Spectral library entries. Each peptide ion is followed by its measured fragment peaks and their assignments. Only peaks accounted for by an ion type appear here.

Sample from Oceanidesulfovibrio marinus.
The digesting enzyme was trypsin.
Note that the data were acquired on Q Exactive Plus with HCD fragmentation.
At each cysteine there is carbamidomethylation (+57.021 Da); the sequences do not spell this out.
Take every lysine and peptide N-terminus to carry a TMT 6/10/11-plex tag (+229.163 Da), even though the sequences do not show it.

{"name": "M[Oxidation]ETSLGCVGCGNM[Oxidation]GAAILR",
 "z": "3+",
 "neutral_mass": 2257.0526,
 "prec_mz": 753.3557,
 "Mz": [133.043, 175.119, 230.170, 288.202, 401.287, 472.323, 543.364, 600.382, 607.294, 676.314, 694.328, 800.431, 807.409, 854.485, 864.433, 918.482, 960.468, 1024.463, 1071.534, 1078.515, 1123.529, 1135.534],
 "rel_int": [454, 999, 659, 434, 199, 297, 102, 385, 143, 182, 372, 111, 230, 250, 279, 259, 140, 345, 339, 116, 116, 361],
 "assignment": ["imm C(cam)", "y(1)", "intact tag", "y(2)", "y(3)", "y(4)", "y(5)", "y(6)", "b(3)", "b(4)-H2O", "b(4)", "b(6)-CH4SO", "b(5)", "y(9)-CH4SO", "b(6)", "y(9)", "b(7)-CH4SO", "b(7)", "y(11)-CH4SO", "y(10)", "b(8)", "y(11)"]}
Probability: 0.99

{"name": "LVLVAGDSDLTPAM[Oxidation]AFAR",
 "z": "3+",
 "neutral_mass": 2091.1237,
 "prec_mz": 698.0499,
 "Mz": [104.053, 120.081, 141.102, 169.097, 173.055, 175.119, 203.066, 215.139, 230.170, 244.092, 246.156, 318.092, 330.165, 343.160, 343.253, 358.196, 375.113, 390.196, 393.224, 440.720, 442.322, 464.262, 547.298, 555.406, 611.296, 618.336, 654.474, 682.332, 715.387, 725.511, 779.385, 782.532, 816.435, 880.433, 897.558, 929.523, 984.593, 993.514, 1099.619],
 "rel_int": [84, 153, 82, 115, 103, 160, 74, 151, 143, 246, 71, 62, 58, 56, 123, 92, 109, 539, 85, 92, 254, 103, 80, 654, 90, 75, 999, 120, 951, 508, 897, 99, 247, 269, 212, 66, 65, 53, 658],
 "assignment": ["imm M", "imm F", "PA-CO internal", "PA internal", "GD internal", "y(1)", "DS internal", "LT internal", "intact tag", "AGD internal", "y(2)", "DSD internal", "DLT internal", "VAGD internal", "b(1)", "y(7)-CH4SO++", "GDSD internal", "y(7)++", "y(3)", "y(8)++", "b(2)", "y(4)", "y(5)-CH4SO", "b(3)", "y(5)", "y(6)-CH4SO", "b(4)", "y(6)", "y(7)-CH4SO", "b(5)", "y(7)", "b(6)", "y(8)-CH4SO", "y(8)", "b(7)", "y(9)-CH4SO", "b(8)", "y(9)", "b(9)"]}
Probability: 0.99

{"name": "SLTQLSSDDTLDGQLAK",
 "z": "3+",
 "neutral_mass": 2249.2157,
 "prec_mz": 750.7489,
 "Mz": [101.071, 186.087, 187.144, 203.066, 215.139, 217.082, 229.118, 230.170, 290.098, 301.114, 312.155, 314.098, 318.093, 330.165, 332.108, 376.275, 405.125, 414.198, 419.140, 430.287, 447.312, 531.333, 560.397, 659.392, 671.430, 688.454, 728.452, 744.480, 745.477, 772.476, 841.498, 843.479, 859.508, 860.505, 902.462, 928.528, 946.541, 973.585, 1061.568, 1176.595, 1259.636, 1277.640, 1390.729],
 "rel_int": [39, 49, 29, 26, 27, 61, 37, 89, 26, 60, 26, 50, 54, 45, 35, 504, 52, 32, 44, 60, 999, 94, 502, 278, 25, 67, 38, 30, 208, 390, 29, 50, 220, 303, 27, 25, 59, 43, 90, 90, 88, 95, 27],
 "assignment": ["imm Q", "GQ internal", "LT-CO internal", "SD internal", "LT internal", "DT internal", "LD internal", "intact tag", "SSD internal", "DGQ internal", "DTL-H2O internal", "DDT-H2O internal", "SDD internal", "DTL internal", "DDT internal", "y(1)", "SSDD internal", "LDGQ internal", "SDDT internal", "b(2)", "y(2)", "b(3)", "y(3)", "b(4)", "y(4)-NH3", "y(4)", "y(5)-NH3", "a(5)", "y(5)", "b(5)", "b(6)-H2O", "y(6)-NH3", "b(6)", "y(6)", "y(15)-NH3++", "b(7)-H2O", "b(7)", "y(7)", "b(8)", "b(9)", "b(10)-H2O", "b(10)", "b(11)"]}
Probability: 0.99

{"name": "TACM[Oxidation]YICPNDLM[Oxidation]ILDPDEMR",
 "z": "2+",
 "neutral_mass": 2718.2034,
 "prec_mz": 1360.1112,
 "Mz": [175.119, 230.170, 303.223, 306.159, 331.217, 342.130, 402.255, 435.202, 534.290, 562.285, 630.254, 645.320, 647.281, 709.319, 762.310, 808.385, 844.385, 872.383, 875.391, 921.471, 957.472, 985.470, 988.478, 1071.511, 1081.502, 1145.501, 1184.600, 1248.592, 1328.113, 1351.103, 1407.624, 1471.631, 1510.710, 1574.718, 1670.752, 1734.743, 2008.937, 2072.935],
 "rel_int": [59, 46, 11, 109, 53, 11, 49, 188, 15, 39, 28, 27, 999, 24, 44, 31, 12, 38, 22, 63, 12, 62, 20, 15, 54, 55, 43, 37, 296, 11, 35, 33, 30, 26, 15, 17, 81, 28],
 "assignment": ["y(1)", "intact tag", "a(1)", "y(2)", "b(1)", "PDE internal", "b(2)", "y(3)", "a(3)", "b(3)", "y(5)-NH3", "b(4)-CH4SO", "y(5)", "b(4)", "y(6)", "b(5)-CH4SO", "a(5)", "b(5)", "y(7)", "b(6)-CH4SO", "a(6)", "b(6)", "y(8)", "y(9)-CH4SO", "b(7)-CH4SO", "b(7)", "y(10)-CH4SO", "y(10)", "prec-CH4SO++", "prec-H2O++", "b(10)-CH4SO", "b(10)", "y(13)-CH4SO", "y(13)", "y(14)-CH4SO", "y(14)", "b(15)-CH4SO", "b(15)"]}
Probability: 0.99

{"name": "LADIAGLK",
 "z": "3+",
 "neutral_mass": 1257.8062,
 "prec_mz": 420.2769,
 "Mz": [143.118, 171.113, 230.170, 245.183, 315.259, 343.254, 359.248, 376.275, 414.291, 489.359, 528.371, 529.318, 546.381, 614.407, 617.418, 642.402, 713.439, 770.460],
 "rel_int": [193, 44, 152, 61, 26, 68, 17, 952, 55, 158, 10, 999, 605, 35, 96, 440, 71, 169],
 "assignment": ["GL-CO internal", "GL internal", "intact tag", "y(2)++", "a(1)", "b(1)", "y(1)-NH3", "y(1)", "b(2)", "y(2)", "y(3)-H2O", "b(3)", "y(3)", "a(4)", "y(4)", "b(4)", "b(5)", "b(6)"]}
Probability: 0.99